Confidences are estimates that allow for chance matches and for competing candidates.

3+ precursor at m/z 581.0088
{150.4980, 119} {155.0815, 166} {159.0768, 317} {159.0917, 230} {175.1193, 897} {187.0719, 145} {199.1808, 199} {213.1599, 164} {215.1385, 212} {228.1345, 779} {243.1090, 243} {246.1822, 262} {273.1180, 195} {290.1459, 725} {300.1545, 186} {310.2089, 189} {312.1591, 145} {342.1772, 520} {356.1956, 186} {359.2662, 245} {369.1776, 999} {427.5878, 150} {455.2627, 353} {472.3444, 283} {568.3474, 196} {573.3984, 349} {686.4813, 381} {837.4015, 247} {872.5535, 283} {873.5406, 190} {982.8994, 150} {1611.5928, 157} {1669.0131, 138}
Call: VQNLIEATGELTLIVK
Match probability: 99%
Alternatives: none
Modified residues: none
Chemical formula: C78H137N19O25
Monoisotopic mass: 1740.0033 Da
Cleavages seen: 9 of 15
Protein's organism: Cupriavidus metallidurans
Precursor neutral mass: 1740.005 Da
Stretches of unproven order: V1-Q2, E6-T8, G9-E10, T12-L13, V15-K16
Assignments: y(2) (246.1822) | y(3) (359.2662) | y(5) (573.3984) | y(6) (686.4813) | y(8) (872.5535) | b(2) (228.1345) | b(3) (342.1772) | b(4) (455.2627) | b(5) (568.3474) | internal GEL (300.1545) | internal QNL (356.1956)

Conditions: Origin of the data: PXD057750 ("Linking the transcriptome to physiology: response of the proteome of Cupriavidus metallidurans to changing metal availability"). The sample originates from Cupriavidus metallidurans CH34. Experimental condition: medium: Tris-buffered mineral salt medium with sodium gluconate. Digestion was done with trypsin. Fragment spectra were generated by HCD and measured on Orbitrap Exploris 480.